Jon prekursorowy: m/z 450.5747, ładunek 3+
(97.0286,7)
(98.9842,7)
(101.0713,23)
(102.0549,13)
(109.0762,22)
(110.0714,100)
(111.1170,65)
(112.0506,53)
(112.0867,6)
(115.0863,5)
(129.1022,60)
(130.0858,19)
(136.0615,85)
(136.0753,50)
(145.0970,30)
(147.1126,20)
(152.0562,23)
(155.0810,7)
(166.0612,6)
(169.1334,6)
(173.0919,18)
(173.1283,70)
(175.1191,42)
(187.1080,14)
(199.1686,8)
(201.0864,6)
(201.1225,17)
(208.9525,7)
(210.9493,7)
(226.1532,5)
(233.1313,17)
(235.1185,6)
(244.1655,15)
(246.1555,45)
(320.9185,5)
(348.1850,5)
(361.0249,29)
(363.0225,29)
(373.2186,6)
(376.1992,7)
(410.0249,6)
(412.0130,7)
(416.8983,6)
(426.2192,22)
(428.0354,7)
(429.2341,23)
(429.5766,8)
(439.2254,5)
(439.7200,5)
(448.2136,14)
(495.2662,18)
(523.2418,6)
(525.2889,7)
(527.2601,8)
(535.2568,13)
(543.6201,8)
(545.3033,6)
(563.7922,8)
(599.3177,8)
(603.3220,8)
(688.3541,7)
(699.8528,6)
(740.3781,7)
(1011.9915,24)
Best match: M(ox)IIVHHLNNSR - 98%
Monoisotopic mass: 1348.7034 Da
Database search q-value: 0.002
Species: Caulobacter vibrioides
Observed mass: 1348.702 Da
Order not fixed by the main ion series: M1-I2, I3-V4, L7-N8, N9-S10
Peaks accounted for:
(97.0286,7) "?"
(98.9842,7) "?"
(101.0713,23) "?"
(102.0549,13) "?"
(109.0762,22) "?"
(110.0714,100) "immonium H"
(111.1170,65) "?"
(112.0506,53) "?"
(112.0867,6) "immonium R-NH3"
(115.0863,5) "?"
(129.1022,60) "?"
(130.0858,19) "?"
(136.0615,85) "?"
(136.0753,50) "?"
(145.0970,30) "?"
(147.1126,20) "?"
(152.0562,23) "?"
(155.0810,7) "?"
(166.0612,6) "?"
(169.1334,6) "?"
(173.0919,18) "?"
(173.1283,70) "?"
(175.1191,42) "y1"
(187.1080,14) "?"
(199.1686,8) "?"
(201.0864,6) "?"
(201.1225,17) "?"
(208.9525,7) "?"
(210.9493,7) "?"
(226.1532,5) "?"
(233.1313,17) "a2"
(235.1185,6) "?"
(244.1655,15) "?"
(246.1555,45) "?"
(320.9185,5) "?"
(348.1850,5) "?"
(361.0249,29) "?"
(363.0225,29) "?"
(373.2186,6) "?"
(376.1992,7) "y3"
(410.0249,6) "?"
(412.0130,7) "?"
(416.8983,6) "?"
(426.2192,22) "?"
(428.0354,7) "?"
(429.2341,23) "?"
(429.5766,8) "?"
(439.2254,5) "y7 2+"
(439.7200,5) "?"
(448.2136,14) "?"
(495.2662,18) "?"
(523.2418,6) "?"
(525.2889,7) "?"
(527.2601,8) "?"
(535.2568,13) "?"
(543.6201,8) "?"
(545.3033,6) "y9 2+"
(563.7922,8) "?"
(599.3177,8) "?"
(603.3220,8) "y5"
(688.3541,7) "?"
(699.8528,6) "?"
(740.3781,7) "y6"
(1011.9915,24) "?"

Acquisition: Source organism: Caulobacter vibrioides NA1000. Recorded for this sample: strain: NA1000; material: cells; genotype: wild type; time: exponential phase; medium: PYE; extract: SCX fraction, IMAC phosphopeptide enrichment. Proteins were digested with trypsin. Peptides were fragmented with HCD and the spectra were recorded on Q Exactive.